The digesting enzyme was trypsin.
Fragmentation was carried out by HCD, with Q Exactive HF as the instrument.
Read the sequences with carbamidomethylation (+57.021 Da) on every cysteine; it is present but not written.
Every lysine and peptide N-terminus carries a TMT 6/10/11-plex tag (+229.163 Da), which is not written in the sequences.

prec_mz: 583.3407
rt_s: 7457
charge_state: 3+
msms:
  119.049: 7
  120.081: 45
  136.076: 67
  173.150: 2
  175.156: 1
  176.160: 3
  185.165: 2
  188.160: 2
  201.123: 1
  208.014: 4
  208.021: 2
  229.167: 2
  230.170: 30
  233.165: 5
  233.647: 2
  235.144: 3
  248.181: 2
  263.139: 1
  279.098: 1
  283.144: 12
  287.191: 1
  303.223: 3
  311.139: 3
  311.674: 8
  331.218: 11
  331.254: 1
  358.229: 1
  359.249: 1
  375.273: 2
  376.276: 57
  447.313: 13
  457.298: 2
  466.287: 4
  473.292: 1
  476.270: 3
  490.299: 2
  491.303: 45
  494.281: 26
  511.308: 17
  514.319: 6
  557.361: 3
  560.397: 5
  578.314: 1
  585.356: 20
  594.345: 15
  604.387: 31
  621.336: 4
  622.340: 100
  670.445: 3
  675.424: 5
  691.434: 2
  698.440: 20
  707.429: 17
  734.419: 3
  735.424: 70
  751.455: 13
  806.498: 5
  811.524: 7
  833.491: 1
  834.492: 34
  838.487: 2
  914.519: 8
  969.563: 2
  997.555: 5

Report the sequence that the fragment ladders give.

Precursor (3+) at m/z 583.3407: neutral mass 1747.000 Da.

y ladder as read from the C-terminus, with water plus a proton (19.018) as the base:
y1 376.276: +357.258 = K(+229.16)
y2 491.303: +115.027 = D
y3 604.387: +113.084 = L/I
y4 751.455: +147.068 = F
y5 914.519: +163.064 = Y
The whole peptide (MH+) lies 833.49 above the last y ion, matching unidentified residues

Here is the b series, read from the N-terminus and starting from a proton (1.007):
b1 331.218: +330.211 = T with the terminal +229.16
b2 494.281: +163.063 = Y
b3 622.340: +128.059 = Q
b4 735.424: +113.084 = L/I
b5 834.492: +99.068 = V
b6 997.555: +163.063 = Y

The matching sequence is TYQLVYFLDK, which has a calculated mass of 1746.996 Da. The masses do not tell L from I, so that choice is not read from the ladders.

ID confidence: 99%
What each peak is: y1 +K (376.276), y2 +D (491.303), y3 +L (604.387), y4 +F (751.455), y5 +Y (914.519), b1 +T (331.218), b2 +Y (494.281), b3 +Q (622.340), b4 +L (735.424), b5 +V (834.492), b6 +Y (997.555), y1-NH3 (359.249), y2-H2O (473.292), b2-H2O (476.270), a1 (303.223), a2 (466.287), a3 (594.345), a4 (707.429), a5 (806.498), a6 (969.563), int(VY-CO) (235.144), int(VY) (263.139), int(YF-CO) (283.144), int(YF) (311.139), imm. F (120.081), imm. Y (136.076), tag ion (230.170)
Likely also present: GAVGALLVYDIAK (3+, m/z 583.36): b2 (358.229), y2 (447.313), b3 (457.298), b4 (514.319), y3 (560.397), b5 (585.356), y4 (675.424), b6 (698.440), b7 (811.524), y5 (838.487)